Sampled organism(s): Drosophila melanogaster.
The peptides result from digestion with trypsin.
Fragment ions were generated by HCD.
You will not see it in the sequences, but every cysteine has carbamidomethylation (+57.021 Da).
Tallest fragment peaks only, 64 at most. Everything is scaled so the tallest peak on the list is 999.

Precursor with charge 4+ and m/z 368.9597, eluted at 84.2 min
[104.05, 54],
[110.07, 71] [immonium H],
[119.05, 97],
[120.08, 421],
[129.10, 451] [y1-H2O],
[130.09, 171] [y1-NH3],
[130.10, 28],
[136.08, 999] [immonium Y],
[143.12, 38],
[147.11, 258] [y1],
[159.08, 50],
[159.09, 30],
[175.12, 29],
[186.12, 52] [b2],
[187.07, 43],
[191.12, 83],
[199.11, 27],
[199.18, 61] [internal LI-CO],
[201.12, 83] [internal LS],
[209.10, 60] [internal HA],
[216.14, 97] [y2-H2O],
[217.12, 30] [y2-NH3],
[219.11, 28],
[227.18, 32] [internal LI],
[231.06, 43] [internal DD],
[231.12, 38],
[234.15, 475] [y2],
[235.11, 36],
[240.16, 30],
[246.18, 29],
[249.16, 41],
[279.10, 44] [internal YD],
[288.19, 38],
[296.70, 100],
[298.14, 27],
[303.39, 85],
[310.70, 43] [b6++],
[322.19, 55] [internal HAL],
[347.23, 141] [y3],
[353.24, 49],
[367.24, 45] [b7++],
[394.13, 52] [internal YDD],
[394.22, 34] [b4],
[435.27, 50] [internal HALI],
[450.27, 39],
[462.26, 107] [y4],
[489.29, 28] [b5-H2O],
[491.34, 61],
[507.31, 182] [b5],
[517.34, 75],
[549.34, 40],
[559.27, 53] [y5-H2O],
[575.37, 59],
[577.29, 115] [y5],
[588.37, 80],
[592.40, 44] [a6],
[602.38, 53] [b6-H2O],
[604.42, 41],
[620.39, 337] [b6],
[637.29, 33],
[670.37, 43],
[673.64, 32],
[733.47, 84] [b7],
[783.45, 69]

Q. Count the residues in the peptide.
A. It contains 13 residues.

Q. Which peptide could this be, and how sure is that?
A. GKHALIIYDDLSK
Estimated probability: 99%

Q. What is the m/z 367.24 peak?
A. m/z 367.24, ion b7++, the first 7 residues (GKHALII), charge 2+.